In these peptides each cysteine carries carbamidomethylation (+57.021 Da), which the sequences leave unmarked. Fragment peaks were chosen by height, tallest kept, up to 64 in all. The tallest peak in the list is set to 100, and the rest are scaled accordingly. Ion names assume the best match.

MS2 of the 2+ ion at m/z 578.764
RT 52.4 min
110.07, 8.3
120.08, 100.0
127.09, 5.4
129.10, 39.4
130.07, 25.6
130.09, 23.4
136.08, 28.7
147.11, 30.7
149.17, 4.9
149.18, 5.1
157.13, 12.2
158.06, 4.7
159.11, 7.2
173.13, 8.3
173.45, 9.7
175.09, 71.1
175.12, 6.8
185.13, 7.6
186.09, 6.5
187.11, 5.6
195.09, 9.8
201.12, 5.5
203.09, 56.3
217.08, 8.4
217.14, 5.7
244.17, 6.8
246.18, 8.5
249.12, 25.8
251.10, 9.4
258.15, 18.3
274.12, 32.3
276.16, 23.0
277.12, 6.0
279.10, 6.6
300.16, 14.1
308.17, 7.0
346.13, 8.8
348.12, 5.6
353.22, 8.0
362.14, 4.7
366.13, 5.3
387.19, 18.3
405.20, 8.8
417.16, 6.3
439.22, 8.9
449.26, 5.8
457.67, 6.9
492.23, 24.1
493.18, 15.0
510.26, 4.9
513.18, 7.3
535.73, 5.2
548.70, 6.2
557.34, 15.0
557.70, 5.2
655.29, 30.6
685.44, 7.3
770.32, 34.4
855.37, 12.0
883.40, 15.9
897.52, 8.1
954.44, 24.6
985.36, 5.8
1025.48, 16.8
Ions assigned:
129.10,y1-H2O
130.09,y1-NH3
136.08,Y immonium
147.11,y1
157.13,AL-CO internal
175.09,a2
185.13,AL internal
203.09,b2
217.08,SE internal
251.10,YS internal
258.15,y2-H2O
274.12,b3
276.16,y2
279.10,DY internal
300.16,ALD internal
346.13,SEE internal
348.12,DYS-H2O internal
366.13,DYS internal
387.19,y3-H2O
405.20,y3
492.23,y4
655.29,y5
770.32,y6
883.40,y7
954.44,y8
1025.48,y9
Candidate sequences:
- MAALDYSEEK (prob. 0.99)
Modified residues: none
Monoisotopic mass: 1155.5118 Da
Explained intensity: 59%
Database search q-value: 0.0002
Order not shown by the fragments: none

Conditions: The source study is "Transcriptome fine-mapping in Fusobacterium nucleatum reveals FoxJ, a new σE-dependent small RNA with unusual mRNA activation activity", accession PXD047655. Taxon: Fusobacterium nucleatum subsp. nucleatum ATCC 23726. Conditions of this sample: strain: ATCC 23726; material: cells; genome: NZ_CP028109.1. Cleavage enzyme: trypsin. Acquisition: HCD on Orbitrap Fusion.